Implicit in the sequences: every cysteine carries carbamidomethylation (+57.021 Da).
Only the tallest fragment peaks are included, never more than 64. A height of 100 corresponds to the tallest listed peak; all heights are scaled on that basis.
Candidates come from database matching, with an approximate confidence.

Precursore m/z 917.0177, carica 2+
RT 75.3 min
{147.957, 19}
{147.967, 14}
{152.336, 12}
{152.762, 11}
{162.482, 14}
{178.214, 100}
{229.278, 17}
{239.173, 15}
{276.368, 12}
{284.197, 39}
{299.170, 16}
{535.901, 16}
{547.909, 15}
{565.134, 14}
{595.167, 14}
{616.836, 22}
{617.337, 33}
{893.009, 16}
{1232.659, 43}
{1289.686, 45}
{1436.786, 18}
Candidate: GILLFGPPGTGK[+114.0429]SYLAK
Certainty: less likely
Other contenders: GILLFGPPGTGKSYLAK[+114.0429] (less likely)
The site of the modification is ambiguous.
Marked peaks, assuming the first:
* 284.197 = b3
* 616.836 = y11++
* 617.337 = y11++ 13C
* 1232.659 = y11
* 1289.686 = y12

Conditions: Organism: Homo sapiens. Experimental condition: strain: HEK293T; material: cells; genotype: mysterin RING finger and RZ finger mutant (H4014N/H4509A) overexpression; extract: K-ε-GG ubiquitin remnant peptide enrichment. Peptides were generated by digestion with trypsin. Instrument used: Orbitrap Fusion Lumos. Fragmentation used: HCD.